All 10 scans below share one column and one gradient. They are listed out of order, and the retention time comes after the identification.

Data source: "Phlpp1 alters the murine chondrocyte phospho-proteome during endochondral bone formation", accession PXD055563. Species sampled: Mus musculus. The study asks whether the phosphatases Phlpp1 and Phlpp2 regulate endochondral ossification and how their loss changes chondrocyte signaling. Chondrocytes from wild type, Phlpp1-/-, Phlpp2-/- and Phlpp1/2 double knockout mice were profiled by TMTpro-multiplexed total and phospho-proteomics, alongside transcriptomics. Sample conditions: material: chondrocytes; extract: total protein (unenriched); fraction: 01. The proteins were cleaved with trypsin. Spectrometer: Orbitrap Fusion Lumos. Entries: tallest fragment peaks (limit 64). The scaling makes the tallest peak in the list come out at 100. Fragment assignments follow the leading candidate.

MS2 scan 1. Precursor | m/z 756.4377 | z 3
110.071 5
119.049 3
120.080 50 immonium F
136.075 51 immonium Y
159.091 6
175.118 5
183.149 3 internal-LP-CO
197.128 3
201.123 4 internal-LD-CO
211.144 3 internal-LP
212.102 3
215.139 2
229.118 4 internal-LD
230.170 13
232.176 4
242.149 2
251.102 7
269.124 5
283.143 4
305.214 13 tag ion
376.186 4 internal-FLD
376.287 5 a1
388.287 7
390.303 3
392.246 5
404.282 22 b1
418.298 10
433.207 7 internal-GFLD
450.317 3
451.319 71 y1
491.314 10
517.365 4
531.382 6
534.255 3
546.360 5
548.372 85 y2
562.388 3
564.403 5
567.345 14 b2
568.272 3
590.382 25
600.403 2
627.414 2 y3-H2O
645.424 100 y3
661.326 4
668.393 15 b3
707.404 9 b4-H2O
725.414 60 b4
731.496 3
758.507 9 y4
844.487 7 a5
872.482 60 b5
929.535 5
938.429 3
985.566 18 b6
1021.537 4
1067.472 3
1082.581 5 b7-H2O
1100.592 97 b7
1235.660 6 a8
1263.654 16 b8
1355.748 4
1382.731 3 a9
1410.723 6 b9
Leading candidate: (tmtpro)-VYTGFLDYFVLPPK(tmtpro), confident, 99%
Retention time: 128.3 min

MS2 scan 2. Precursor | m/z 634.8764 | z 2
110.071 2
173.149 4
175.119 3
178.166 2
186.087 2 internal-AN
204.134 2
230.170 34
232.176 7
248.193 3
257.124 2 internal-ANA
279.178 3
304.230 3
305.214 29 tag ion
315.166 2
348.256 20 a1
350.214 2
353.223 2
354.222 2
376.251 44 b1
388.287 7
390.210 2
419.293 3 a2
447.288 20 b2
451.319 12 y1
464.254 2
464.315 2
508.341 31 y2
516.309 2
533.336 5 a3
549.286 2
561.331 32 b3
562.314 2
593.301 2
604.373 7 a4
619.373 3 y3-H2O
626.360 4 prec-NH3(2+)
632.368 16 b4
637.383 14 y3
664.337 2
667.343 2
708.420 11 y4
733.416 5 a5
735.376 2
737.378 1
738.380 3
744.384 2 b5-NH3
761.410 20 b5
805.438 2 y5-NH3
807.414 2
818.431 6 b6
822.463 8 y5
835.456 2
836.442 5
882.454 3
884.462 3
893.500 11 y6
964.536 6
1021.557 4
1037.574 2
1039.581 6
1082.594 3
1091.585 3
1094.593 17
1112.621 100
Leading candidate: (tmtpro)-AANAEGK(tmtpro), confident, 99%
Retention time: 33.3 min

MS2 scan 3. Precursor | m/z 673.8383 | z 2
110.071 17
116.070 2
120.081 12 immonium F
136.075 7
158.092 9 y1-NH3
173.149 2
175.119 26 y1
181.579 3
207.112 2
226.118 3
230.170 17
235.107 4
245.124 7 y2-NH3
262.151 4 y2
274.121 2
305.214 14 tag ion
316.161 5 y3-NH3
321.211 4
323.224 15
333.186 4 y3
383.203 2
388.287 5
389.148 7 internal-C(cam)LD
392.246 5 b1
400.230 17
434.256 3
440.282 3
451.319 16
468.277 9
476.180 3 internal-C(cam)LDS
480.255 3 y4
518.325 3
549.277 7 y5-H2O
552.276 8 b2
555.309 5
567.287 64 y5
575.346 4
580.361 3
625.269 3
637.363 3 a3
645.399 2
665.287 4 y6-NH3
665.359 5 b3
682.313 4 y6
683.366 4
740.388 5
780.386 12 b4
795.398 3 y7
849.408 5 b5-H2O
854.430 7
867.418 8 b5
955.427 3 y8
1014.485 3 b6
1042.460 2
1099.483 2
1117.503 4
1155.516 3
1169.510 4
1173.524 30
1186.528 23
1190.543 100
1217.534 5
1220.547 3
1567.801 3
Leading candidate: (tmtpro)-SC(cam)LDSFASR, confident, 99%
Retention time: 62.1 min

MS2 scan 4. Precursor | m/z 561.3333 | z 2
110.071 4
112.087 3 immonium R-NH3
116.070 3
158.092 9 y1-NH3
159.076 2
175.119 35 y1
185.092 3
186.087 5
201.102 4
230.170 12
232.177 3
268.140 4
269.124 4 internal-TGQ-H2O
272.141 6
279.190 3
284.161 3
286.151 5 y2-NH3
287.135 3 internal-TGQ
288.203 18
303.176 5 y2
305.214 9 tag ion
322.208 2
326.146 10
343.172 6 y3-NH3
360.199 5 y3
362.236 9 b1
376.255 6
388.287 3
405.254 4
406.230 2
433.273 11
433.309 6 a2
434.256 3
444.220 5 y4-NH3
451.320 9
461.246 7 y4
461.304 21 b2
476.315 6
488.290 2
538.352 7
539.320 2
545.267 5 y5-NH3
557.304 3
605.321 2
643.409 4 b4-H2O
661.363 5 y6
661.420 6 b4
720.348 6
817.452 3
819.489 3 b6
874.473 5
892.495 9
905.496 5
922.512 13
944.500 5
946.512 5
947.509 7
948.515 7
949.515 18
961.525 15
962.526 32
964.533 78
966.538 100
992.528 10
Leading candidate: (tmtpro)-GVVTTGQR, confident, 99%
Retention time: 32.8 min

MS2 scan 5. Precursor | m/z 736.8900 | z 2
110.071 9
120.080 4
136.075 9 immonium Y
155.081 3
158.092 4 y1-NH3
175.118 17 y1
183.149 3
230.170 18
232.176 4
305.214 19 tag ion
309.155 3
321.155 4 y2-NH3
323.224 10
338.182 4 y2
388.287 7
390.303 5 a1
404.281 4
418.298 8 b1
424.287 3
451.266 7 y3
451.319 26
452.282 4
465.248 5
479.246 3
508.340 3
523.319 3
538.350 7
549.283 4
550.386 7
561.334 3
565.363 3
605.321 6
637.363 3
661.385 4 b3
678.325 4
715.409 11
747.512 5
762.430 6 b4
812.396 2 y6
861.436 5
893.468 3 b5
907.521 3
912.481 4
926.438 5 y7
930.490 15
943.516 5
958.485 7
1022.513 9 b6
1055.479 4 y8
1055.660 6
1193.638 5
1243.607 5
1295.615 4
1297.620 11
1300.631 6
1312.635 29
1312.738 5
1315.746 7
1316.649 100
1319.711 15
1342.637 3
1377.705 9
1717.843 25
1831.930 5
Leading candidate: (tmtpro)-LENTMELYR, confident, 99%
Retention time: 79.4 min

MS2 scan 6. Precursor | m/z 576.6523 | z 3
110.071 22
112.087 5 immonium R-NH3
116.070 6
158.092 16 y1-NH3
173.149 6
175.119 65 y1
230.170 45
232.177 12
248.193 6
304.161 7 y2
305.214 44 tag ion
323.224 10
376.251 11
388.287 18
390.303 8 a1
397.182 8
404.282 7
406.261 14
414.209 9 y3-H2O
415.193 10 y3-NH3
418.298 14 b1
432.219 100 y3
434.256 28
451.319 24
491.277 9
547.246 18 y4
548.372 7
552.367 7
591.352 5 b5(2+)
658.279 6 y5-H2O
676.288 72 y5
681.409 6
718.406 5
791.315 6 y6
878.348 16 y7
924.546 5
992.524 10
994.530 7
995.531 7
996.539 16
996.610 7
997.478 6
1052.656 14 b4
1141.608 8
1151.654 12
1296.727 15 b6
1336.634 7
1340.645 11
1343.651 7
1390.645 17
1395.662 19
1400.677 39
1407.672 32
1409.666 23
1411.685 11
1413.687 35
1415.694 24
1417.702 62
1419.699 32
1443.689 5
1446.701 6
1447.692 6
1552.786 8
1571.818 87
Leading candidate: (tmtpro)-LK(tmtpro)SDEDQER, confident, 99%
Retention time: 38.3 min

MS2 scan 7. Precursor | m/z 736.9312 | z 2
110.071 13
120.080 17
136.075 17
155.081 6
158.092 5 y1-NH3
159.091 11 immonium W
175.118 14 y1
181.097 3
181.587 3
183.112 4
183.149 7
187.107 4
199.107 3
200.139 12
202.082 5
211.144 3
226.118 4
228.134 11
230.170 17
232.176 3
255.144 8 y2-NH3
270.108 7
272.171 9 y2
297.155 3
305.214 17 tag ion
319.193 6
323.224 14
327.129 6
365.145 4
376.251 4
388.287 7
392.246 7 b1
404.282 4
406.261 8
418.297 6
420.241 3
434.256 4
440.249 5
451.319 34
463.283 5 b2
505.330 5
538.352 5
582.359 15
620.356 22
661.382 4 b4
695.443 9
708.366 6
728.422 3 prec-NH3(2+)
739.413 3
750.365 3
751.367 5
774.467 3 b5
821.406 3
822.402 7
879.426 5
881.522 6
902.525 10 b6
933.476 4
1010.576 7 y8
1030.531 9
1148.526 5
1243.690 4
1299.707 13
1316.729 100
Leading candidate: (tmtpro)-SAPTLQWLPR, confident, 99%
Retention time: 94.0 min

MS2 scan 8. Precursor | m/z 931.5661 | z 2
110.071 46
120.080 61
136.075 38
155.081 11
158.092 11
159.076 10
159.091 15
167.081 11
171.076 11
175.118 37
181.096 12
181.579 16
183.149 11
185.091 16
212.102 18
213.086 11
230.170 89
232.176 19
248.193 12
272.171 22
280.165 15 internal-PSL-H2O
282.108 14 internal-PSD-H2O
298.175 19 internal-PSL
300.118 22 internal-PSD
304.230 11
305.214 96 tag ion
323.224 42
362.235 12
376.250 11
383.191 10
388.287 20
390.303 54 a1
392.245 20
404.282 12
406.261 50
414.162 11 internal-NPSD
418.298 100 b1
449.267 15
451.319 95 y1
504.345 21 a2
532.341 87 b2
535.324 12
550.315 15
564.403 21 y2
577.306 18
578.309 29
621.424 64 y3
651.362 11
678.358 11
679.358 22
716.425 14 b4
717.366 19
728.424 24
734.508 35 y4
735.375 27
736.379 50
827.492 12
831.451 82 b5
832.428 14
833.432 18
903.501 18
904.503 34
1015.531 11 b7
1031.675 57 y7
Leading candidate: (tmtpro)-LNPSDPSLIGLK(tmtpro), confident, 99%
Retention time: 98.6 min

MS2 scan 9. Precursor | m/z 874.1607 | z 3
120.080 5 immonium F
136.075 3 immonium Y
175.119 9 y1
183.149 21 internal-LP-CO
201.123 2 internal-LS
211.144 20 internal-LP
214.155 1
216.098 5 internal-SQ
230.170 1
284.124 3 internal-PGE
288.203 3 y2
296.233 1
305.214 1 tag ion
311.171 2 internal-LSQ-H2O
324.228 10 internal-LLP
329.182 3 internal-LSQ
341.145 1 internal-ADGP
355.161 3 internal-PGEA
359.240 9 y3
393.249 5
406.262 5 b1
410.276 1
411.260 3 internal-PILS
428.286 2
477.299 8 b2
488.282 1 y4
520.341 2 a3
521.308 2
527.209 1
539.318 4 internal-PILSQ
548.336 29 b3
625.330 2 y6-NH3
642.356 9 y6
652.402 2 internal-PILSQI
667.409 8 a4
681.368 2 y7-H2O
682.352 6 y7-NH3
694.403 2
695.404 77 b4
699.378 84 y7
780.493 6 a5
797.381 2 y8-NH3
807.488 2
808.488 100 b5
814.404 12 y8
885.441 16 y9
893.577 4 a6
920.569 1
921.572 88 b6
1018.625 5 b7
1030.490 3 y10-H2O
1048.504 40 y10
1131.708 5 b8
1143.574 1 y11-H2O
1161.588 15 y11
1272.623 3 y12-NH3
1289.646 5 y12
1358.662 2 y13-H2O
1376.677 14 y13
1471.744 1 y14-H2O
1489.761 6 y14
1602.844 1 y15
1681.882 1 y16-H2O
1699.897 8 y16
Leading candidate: (tmtpro)-TAAFLLPILSQIYADGPGEALR, confident, 99%
Retention time: 132.9 min

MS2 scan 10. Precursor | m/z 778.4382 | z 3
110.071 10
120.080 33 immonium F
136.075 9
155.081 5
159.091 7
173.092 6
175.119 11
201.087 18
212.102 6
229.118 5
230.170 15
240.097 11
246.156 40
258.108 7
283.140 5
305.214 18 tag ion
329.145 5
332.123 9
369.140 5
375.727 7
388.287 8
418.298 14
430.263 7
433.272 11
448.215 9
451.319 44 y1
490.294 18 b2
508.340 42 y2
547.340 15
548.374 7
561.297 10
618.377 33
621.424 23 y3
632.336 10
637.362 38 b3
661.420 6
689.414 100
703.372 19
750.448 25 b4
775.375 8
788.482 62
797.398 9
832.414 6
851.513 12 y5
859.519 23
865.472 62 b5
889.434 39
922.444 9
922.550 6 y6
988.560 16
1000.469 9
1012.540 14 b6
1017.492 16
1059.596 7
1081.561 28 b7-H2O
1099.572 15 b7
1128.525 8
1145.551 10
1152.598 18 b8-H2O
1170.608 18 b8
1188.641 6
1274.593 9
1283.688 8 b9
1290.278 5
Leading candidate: (tmtpro)-GQFLDFSALQATELGK(tmtpro), confident, 99%
Apparently also in the isolation window: (tmtpro)-LEAAVAEAEQQGEAALSDAR/3 at m/z 778.40, with y1 175.12, y2 246.16, y4 448.22, b2 547.34, y5 561.30, b3 618.38, y6 632.34, b4 689.41, y7 703.37, b5 788.48, y8 832.41, b6 859.52, y9 889.43, b7 988.56, y10 1017.49, b8 1059.60, y11 1145.55, b9 1188.64, y12 1274.59
Retention time: 113.8 min